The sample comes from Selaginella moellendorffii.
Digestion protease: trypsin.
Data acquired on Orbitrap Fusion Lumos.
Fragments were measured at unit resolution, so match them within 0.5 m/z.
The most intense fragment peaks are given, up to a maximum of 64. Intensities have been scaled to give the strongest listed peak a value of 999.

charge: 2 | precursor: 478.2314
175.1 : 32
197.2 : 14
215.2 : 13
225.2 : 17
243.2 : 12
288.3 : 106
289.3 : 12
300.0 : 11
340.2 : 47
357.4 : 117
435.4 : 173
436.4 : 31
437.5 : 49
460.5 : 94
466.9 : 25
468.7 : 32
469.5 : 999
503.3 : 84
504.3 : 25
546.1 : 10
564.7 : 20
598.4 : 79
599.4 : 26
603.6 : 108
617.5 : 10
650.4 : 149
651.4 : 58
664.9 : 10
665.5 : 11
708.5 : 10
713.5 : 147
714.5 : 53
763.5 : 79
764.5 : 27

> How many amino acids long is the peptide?
7 residues.

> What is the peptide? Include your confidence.
EIDYM(ox)LR (very high)

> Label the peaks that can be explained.
175.1: y1; 215.2: a2; 243.2: b2; 288.3: y2; 340.2: b3-H2O; 357.4: y5(2+); 435.4: y3; 436.4: y3 M+1; 469.5: precursor-H2O(2+); 503.3: b4-H2O; 598.4: y4; 599.4: y4 M+1; 650.4: b5-H2O; 713.5: y5; 714.5: y5 M+1; 763.5: b6-H2O

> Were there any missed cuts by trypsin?
It has none.

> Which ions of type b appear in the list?
b2.

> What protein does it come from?
Ribulose bisphosphate carboxylase small subunit, chloroplastic (RBCS, D8T7L5), residues 87 to 93.

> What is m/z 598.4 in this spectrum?
The peak at m/z 598.4 belongs to y4, i.e. the last 4 residues (YMLR), charge 1+.